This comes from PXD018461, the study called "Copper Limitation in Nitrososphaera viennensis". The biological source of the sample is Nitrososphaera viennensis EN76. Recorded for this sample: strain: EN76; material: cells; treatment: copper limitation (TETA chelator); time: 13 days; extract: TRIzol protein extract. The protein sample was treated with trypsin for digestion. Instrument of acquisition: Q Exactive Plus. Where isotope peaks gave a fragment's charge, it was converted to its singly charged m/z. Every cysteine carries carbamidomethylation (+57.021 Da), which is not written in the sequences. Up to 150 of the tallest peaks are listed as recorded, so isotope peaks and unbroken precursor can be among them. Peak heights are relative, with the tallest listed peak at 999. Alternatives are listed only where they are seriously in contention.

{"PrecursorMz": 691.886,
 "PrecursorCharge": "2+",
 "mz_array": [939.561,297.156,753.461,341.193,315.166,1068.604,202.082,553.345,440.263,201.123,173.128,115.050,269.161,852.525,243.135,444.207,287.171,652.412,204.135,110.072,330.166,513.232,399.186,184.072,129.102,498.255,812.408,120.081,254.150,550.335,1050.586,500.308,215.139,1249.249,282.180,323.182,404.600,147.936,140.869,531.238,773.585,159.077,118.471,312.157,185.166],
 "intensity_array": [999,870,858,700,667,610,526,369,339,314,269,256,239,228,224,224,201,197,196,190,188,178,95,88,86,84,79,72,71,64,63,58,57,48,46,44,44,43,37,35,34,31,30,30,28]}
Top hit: (carb)-ASLESVTVIVHGK, 0.90
Modified residues: carbamylation on the N-terminus
Formula: C60H103N17O20
Calculated monoisotopic mass: 1381.7565 Da
Cleavages seen: 11 of 12
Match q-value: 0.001
From protein: Uncharacterized protein (NVIE_014250, A0A060HK41)
Residues: 247-259
Taxon: Nitrososphaera viennensis
Residues the ladder does not order: G12-K13
Marked peaks: 110.07 immonium H, 115.05 b1, 129.10 y1-H2O, 173.13 internal SL-CO, 184.07 b2-H2O, 201.12 internal SL, 202.08 b2, 204.14 y2, 215.14 internal LE-CO, 243.14 internal LE, 287.17 a3, 297.16 b3-H2O, 312.16 internal SLE-H2O, 315.17 b3, 323.18 y3-H2O, 330.17 internal SLE, 341.19 y3, 440.26 y4, 444.21 b4, 513.23 b5-H2O, 531.24 b5, 553.35 y5, 652.41 y6, 753.46 y7, 812.41 b8-H2O, 852.53 y8, 939.56 y9, 1050.59 y10-H2O, 1068.60 y10